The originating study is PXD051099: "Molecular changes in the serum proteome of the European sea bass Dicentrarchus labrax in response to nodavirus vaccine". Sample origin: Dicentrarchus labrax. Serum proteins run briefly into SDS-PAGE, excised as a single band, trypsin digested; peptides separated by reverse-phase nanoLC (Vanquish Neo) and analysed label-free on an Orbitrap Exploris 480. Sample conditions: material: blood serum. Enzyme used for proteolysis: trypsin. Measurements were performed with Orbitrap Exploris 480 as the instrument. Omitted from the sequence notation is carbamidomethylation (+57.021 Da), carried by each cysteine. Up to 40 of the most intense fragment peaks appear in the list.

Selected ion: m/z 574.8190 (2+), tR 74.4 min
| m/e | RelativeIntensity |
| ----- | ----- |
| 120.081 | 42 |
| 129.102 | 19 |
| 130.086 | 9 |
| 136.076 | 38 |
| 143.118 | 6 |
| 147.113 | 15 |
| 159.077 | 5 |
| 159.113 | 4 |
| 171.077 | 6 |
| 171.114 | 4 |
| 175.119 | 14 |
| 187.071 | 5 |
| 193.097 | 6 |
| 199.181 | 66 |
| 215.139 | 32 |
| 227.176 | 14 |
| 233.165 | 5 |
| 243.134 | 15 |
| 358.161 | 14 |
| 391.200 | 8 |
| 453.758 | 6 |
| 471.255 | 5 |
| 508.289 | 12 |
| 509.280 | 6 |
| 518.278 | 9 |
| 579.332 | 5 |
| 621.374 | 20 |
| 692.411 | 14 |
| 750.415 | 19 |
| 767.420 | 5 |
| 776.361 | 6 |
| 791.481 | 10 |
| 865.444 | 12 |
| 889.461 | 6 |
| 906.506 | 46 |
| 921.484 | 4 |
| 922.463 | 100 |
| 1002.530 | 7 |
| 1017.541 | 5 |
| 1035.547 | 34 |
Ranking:
1) LEDVLRFEK - 99%
Monoisotopic mass: 1147.6237 Da; Precursor error: -0.2 ppm; Bond coverage: 6 of 8; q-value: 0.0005; Peptide ends: one end was not made by the enzyme
Marked peaks: {"120.081": "imm(F)", "129.102": "y(1)-H2O", "130.086": "y(1)-NH3", "147.113": "y(1)", "215.139": "a(2)", "243.134": "b(2)", "358.161": "b(3)", "453.758": "y(7)^2", "518.278": "y(8)^2", "579.332": "y(4)", "692.411": "y(5)", "791.481": "y(6)", "906.506": "y(7)", "1002.530": "b(8)", "1017.541": "y(8)-H2O", "1035.547": "y(8)"}